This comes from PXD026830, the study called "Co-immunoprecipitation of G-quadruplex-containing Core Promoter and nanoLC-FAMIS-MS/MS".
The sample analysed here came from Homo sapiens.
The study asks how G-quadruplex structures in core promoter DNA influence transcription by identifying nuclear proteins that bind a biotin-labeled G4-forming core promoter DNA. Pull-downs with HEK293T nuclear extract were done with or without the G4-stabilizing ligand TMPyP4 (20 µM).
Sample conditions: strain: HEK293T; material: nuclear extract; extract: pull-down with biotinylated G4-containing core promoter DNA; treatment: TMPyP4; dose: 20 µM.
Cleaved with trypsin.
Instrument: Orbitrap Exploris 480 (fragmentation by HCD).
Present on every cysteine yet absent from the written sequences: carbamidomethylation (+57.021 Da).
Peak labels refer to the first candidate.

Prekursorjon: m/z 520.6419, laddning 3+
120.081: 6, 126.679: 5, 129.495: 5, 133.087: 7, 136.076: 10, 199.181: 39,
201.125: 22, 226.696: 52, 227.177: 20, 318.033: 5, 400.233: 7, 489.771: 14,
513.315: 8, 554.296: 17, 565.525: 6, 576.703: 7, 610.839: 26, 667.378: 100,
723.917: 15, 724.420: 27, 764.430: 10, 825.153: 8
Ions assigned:
| m/z | ion |
|---|---|
| 400.233 | y3 |
| 513.315 | y4 |
| 554.296 | y10 2+ |
| 610.839 | y11 2+ |
| 667.378 | y12 2+ |
| 723.917 | y13 2+ |
| 227.177 | b2 |
| 199.181 | a2 |
| 724.420 | y13 2+ M+1 |
Call: LLLLESVSGLLQPR with a sodium ion in place of a proton (+21.982 Da); the site is not settled
How sure: 40%
Close rivals: none of these - 60%
Precursor neutral mass: 1558.904 Da